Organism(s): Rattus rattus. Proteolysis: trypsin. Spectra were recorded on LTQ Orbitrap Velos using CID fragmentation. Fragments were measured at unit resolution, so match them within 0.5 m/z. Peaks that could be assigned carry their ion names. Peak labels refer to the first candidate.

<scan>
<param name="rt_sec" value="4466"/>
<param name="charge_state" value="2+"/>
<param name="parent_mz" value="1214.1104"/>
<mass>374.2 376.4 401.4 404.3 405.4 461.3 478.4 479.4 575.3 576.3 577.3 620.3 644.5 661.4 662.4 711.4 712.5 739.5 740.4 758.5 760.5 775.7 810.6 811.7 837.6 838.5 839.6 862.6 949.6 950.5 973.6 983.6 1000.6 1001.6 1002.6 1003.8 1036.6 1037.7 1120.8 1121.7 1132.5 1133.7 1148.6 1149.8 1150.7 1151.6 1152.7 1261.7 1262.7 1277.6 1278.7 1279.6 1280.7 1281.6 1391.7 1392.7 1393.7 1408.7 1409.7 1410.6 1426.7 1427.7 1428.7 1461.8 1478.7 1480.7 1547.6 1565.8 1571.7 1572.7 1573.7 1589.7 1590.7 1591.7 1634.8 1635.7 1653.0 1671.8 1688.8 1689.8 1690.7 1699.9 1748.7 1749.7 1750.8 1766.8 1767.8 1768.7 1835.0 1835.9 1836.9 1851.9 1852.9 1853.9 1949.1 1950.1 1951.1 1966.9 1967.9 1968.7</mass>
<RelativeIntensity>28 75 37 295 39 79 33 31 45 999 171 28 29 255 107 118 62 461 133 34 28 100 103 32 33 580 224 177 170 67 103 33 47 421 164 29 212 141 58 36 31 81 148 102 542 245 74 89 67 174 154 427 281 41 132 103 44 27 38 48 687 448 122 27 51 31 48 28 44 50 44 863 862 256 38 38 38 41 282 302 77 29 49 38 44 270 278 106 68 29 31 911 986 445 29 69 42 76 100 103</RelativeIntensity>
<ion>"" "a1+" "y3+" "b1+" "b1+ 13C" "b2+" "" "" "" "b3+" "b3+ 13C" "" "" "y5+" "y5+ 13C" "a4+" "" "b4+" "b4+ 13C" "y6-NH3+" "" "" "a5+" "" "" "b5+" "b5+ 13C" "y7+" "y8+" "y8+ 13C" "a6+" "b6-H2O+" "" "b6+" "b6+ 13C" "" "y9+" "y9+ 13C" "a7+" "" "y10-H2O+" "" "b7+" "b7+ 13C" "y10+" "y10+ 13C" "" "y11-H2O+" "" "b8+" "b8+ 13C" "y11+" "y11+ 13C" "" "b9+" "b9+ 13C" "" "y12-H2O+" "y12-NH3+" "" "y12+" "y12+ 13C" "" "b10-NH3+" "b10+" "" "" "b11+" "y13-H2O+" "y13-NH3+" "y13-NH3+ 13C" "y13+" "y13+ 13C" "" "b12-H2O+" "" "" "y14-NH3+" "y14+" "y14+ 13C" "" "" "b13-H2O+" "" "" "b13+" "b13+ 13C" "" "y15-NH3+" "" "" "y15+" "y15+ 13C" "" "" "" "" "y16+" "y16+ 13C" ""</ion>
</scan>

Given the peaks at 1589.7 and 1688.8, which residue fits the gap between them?
Difference 99.1, in line with valine (V) (residue mass 99.1).

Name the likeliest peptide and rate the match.
1. [iTRAQ8plex]-VGDYVYFENSSSNPYLIR (high, 99%)

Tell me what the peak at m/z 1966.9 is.
At m/z 1966.9 the ion is y16+, which denotes the last 16 residues (DYVYFENSSSNPYLIR), charge 1+.